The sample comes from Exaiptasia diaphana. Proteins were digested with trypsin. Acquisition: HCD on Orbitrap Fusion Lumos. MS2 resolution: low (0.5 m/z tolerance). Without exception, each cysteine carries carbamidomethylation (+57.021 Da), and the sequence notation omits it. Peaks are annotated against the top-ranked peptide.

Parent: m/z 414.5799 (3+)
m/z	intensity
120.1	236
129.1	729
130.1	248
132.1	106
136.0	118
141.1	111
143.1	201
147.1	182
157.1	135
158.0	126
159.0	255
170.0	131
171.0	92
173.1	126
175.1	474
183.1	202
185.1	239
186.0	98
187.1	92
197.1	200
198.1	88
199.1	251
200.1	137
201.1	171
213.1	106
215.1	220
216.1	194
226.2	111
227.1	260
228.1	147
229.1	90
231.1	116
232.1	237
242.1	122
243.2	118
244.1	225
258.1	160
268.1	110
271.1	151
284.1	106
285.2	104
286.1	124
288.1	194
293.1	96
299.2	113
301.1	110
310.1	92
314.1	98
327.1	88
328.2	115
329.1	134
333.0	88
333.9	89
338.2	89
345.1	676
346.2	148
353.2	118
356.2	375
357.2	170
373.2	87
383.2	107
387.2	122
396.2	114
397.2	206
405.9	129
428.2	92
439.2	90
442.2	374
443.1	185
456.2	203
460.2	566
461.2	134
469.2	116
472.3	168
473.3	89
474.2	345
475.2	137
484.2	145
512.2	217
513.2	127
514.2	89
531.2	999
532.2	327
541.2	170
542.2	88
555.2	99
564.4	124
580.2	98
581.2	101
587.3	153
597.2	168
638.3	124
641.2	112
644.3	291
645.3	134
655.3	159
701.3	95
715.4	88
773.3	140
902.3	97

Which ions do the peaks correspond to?
y1: 175.1
y2: 232.1
y3: 345.1
y4: 474.2
y5: 587.3
y6: 701.3
b3: 329.1
b4: 442.2
b5: 541.2
b5(2+): 271.1
b6: 655.3
y1-H2O: 157.1
y2-NH3: 215.1
y4-H2O: 456.2
a3: 301.1
b6(2+) or y3-NH3: 328.2
y4 iso1: 475.2

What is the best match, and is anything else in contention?
1. KAEIVNLEIGR (99%)

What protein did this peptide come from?
BRO1 domain-containing protein (A0A913YFW3), residues 301 to 311.

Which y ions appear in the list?
y1, y2, y3, y4, y5 and y6.